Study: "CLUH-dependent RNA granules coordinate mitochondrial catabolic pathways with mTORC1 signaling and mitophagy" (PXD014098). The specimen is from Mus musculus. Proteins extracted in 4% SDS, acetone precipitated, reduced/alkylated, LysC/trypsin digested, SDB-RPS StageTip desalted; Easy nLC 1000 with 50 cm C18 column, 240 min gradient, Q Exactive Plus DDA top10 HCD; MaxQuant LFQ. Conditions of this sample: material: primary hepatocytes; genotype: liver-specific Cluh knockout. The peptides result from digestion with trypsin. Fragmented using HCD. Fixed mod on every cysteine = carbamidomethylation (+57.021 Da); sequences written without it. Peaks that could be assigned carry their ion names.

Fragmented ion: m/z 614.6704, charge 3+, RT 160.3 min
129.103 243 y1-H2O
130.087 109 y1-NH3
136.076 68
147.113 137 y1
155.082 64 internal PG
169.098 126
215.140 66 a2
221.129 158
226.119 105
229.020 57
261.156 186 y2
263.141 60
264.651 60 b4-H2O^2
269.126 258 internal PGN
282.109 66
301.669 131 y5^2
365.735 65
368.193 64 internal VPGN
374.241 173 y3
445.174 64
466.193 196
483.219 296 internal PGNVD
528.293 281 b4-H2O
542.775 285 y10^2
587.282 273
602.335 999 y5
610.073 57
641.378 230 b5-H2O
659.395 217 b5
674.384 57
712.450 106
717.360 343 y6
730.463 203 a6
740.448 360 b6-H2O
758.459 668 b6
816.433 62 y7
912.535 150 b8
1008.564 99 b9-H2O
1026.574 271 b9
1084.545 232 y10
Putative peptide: ELFRLVPGNVDPMLNK
Probability correct: 99%
Close rivals: nothing close
PTMs: none | Calculated mass: 1840.9869 Da | Error: +1.3 ppm | Matched intensity: 81% | Bond coverage: 9 of 15 | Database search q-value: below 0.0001 | Precursor neutral mass: 1840.989 Da | Order not shown by the fragments: E1-L5, P7-G8, P12-M13